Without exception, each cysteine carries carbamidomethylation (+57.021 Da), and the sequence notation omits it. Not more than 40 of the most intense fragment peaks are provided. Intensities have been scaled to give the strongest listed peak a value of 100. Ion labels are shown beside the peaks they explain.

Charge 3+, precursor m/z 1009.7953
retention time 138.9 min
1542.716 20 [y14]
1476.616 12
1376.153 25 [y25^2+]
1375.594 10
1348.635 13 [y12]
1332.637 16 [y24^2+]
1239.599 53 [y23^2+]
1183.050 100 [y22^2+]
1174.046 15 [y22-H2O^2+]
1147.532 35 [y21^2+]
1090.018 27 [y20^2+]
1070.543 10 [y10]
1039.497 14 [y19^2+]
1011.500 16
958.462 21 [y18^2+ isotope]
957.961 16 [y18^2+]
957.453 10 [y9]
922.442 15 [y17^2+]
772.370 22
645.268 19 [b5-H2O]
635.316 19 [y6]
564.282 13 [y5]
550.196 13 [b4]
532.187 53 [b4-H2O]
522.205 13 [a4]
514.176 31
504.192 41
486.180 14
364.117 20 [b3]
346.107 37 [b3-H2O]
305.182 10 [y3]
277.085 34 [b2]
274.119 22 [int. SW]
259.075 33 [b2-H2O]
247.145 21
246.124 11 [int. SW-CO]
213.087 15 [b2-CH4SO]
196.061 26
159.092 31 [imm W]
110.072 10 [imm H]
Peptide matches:
1. EM(ox)SWIADTYASTIGHYDINAHACVTGK - high, 99%
PTMs: oxidation on M2; Calculated mass: 3026.3539 Da; Precursor error: +3.4 ppm; Intensity explained: 79%; Backbone bonds with an ion: 16 of 26

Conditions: Biological source: Homo sapiens. Sample conditions: material: prostate tissue, FFPE radical prostatectomy; extract: whole cell protein extract, FASP digest; method: super-SILAC spike-in, SAX fractionation, Q Exactive. The proteins had been digested by trypsin. The method of fragmentation was HCD.